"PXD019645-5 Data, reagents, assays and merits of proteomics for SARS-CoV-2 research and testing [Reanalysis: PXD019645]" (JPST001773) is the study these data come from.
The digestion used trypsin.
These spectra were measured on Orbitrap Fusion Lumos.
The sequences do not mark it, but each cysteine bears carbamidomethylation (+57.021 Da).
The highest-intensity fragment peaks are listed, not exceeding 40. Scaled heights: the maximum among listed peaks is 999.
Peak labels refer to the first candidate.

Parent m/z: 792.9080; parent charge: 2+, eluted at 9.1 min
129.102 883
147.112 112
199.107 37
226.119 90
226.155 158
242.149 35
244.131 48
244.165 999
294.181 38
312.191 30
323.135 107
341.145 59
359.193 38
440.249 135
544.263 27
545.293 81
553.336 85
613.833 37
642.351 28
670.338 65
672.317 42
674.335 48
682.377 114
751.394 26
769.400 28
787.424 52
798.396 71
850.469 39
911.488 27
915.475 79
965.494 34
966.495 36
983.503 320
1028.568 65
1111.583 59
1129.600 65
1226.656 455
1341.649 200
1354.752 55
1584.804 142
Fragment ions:
129.102: y1-18
147.112: y1
199.107: internal PT
226.155: y2-18
242.149: internal LQ
244.131: internal DK
244.165: y2
294.181: internal PTL-18
312.191: internal PTL
341.145: b3-18
359.193: y3
440.249: y4-18
545.293: y5
553.336: internal PTLQL
613.833: y11(2+)
670.338: b6
674.335: y6
682.377: internal PTLQLE
769.400: y7-18
787.424: y7
798.396: b7
911.488: b8
915.475: y8
1028.568: y9
1111.583: y10-18
1129.600: y10
1226.656: y11
1341.649: b12
1354.752: y12
1584.804: precursor
Hits:
- DDKPTLQLESVDPK (secure, 99%)
Modifications: none
Formula: C68H113N17O26
Precursor mass error: -1.8 ppm
Share of listed intensity explained: 85%
Precursor neutral mass: 1583.801 Da